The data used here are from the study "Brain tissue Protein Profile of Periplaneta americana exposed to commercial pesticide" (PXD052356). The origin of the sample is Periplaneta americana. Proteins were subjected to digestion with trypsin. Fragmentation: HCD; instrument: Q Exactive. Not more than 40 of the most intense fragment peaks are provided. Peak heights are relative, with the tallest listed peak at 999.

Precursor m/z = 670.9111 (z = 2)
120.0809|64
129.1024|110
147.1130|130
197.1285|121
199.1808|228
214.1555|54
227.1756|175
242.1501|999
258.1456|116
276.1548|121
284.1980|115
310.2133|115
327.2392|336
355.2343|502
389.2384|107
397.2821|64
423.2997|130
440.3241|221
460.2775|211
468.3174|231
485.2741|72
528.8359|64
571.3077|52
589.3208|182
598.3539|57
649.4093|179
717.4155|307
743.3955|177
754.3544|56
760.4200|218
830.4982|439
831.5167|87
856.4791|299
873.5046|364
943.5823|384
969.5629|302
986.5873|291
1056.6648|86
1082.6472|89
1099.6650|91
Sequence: AGLLLIK(+43.01)EAIEK
Estimated probability: 90%
Modifications: carbamylation on K7
Calculated mass: 1339.8075 Da
Precursor error: +0.1 ppm
Bonds covered: 9 of 11
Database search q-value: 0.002
Measured neutral mass: 1339.808 Da
Identified fragments:
120.0809|64 ?
129.1024|110 y1-H2O
147.1130|130 y1
197.1285|121 ?
199.1808|228 internal-LL-CO
214.1555|54 a3
227.1756|175 internal-LL
242.1501|999 b3
258.1456|116 y2-H2O
276.1548|121 y2
284.1980|115 internal-GLL
310.2133|115 ?
327.2392|336 a4
355.2343|502 b4
389.2384|107 y3
397.2821|64 internal-GLLL
423.2997|130 ?
440.3241|221 a5
460.2775|211 y4
468.3174|231 b5
485.2741|72 internal-IK(+43.01)EA
528.8359|64 ?
571.3077|52 y5-H2O
589.3208|182 y5
598.3539|57 ?
649.4093|179 ?
717.4155|307 ?
743.3955|177 y6-NH3
754.3544|56 ?
760.4200|218 y6
830.4982|439 ?
831.5167|87 ?
856.4791|299 y7-NH3
873.5046|364 y7
943.5823|384 ?
969.5629|302 y8-NH3
986.5873|291 y8
1056.6648|86 ?
1082.6472|89 y9-NH3
1099.6650|91 y9